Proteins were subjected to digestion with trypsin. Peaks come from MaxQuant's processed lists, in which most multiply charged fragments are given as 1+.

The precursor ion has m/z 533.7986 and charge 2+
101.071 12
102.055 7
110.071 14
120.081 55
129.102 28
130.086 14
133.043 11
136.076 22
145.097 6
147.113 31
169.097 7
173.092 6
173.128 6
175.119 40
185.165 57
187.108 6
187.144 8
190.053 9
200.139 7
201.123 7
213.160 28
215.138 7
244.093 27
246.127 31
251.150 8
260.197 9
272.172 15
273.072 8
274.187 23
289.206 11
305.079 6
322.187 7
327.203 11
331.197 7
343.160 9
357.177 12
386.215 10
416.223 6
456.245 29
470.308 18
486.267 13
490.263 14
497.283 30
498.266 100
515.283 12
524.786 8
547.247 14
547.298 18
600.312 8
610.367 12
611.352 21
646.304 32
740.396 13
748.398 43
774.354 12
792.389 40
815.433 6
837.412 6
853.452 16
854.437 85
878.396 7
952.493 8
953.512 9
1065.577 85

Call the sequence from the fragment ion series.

Charge 2+ and m/z 533.7986 put the neutral mass of the precursor at 1065.583 Da.

y ions in order from the C-terminus, measured from water plus a proton (19.018):
y1 175.119: +156.101 = R
y(n) 498.266: +323.147 = a gap that may be H + W (this step gives no order)
y(n) 611.352: +113.086 = L/I
y(n) 740.396: +129.044 = E
y(n) 854.437: +114.041 = N
y(n) 953.512: +99.075 = V
Remaining mass between the last y ion and MH+: 113.08 = L/I

In the b series, reading runs from the N-terminus and begins at a proton (1.007):
b2 213.160: +212.153 = a gap that may be L/I + V (this step gives no order)
b3 327.203: +114.043 = N
b4 456.245: +129.042 = E

These singly charged ions give only part of the sequence: LVNEL(323.147 Da)R. Leu and Ile weigh the same, so both are written L.

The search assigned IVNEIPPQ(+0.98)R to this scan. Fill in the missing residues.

323.147 Da is PPQ(+0.98), whose residues add up to 323.148.
The peptide's calculated mass is 1065.582 Da.

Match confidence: 95%
What each peak is:
175.119	y1
498.266	y4
611.352	y5
740.396	y6
854.437	y7
953.512	y8
213.160	b2
327.203	b3
456.245	b4
837.412	y7-NH3
185.165	a2
343.160	internal-VNE
357.177	internal-NEI
102.055	immonium E